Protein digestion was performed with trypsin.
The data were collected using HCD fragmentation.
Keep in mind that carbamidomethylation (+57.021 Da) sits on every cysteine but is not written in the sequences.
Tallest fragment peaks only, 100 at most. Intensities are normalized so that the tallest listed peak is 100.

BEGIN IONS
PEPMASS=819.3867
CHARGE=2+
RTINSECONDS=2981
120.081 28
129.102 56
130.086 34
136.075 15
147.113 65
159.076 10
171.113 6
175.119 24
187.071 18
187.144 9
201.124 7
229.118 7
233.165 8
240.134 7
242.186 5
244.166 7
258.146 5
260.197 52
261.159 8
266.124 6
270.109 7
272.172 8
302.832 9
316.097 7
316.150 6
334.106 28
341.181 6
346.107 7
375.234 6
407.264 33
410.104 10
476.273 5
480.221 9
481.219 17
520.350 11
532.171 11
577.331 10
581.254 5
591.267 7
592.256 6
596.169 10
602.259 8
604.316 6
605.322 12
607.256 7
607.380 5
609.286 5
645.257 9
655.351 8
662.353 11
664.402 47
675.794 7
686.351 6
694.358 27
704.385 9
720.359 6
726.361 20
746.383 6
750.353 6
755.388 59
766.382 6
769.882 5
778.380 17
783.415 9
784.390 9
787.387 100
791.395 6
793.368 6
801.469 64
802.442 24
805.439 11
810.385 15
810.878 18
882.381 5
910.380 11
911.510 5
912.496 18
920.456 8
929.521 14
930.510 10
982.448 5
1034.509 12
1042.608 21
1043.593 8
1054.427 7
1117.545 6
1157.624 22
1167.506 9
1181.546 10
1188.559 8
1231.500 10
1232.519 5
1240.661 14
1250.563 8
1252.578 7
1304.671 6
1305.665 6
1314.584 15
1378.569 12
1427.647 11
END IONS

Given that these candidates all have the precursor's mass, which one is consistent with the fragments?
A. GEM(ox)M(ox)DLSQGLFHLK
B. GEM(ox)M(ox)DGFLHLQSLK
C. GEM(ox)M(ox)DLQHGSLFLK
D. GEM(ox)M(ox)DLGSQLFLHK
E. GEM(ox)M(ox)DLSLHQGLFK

C, peptide GEM(ox)M(ox)DLQHGSLFLK. Matched fragment ions of the b and y series: 11 for A, 10 for B, 17 for C, 9 for D and 11 for E.

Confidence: confident
Fragment matches:
m/z 120.081: immonium F
m/z 129.102: y(1)-18
m/z 130.086: y(1)-17
m/z 147.113: y(1)
m/z 159.076: a(2)
m/z 187.071: b(2)
m/z 201.124: internal SL
m/z 229.118: internal DL
m/z 233.165: internal LF-28
m/z 240.134: internal GSL-18
m/z 242.186: y(2)-18
m/z 258.146: internal GSL
m/z 260.197: y(2)
m/z 261.159: internal LF
m/z 266.124: internal QH
m/z 270.109: b(3)-64
m/z 316.097: b(3)-18
m/z 334.106: b(3)
m/z 407.264: y(3)
m/z 410.104: internal M(ox)M(ox)D
m/z 520.350: y(4)
m/z 532.171: b(5)-64
m/z 596.169: b(5)
m/z 607.256: b(11)-18^2
m/z 607.380: y(5)
m/z 645.257: b(6)-64
m/z 664.402: y(6)
m/z 694.358: y(12)-64^2
m/z 726.361: y(12)^2
m/z 787.387: precursor-64^2
m/z 801.469: y(7)
m/z 810.385: precursor-18^2
m/z 810.878: precursor-17^2
m/z 911.510: y(8)-18
m/z 912.496: y(8)-17
m/z 929.521: y(8)
m/z 1042.608: y(9)
m/z 1054.427: b(10)-64
m/z 1157.624: y(10)
m/z 1167.506: b(11)-64
m/z 1231.500: b(11)
m/z 1240.661: y(11)-64
m/z 1304.671: y(11)
m/z 1305.665: y(11) M+1
m/z 1314.584: b(12)-64
m/z 1378.569: b(12)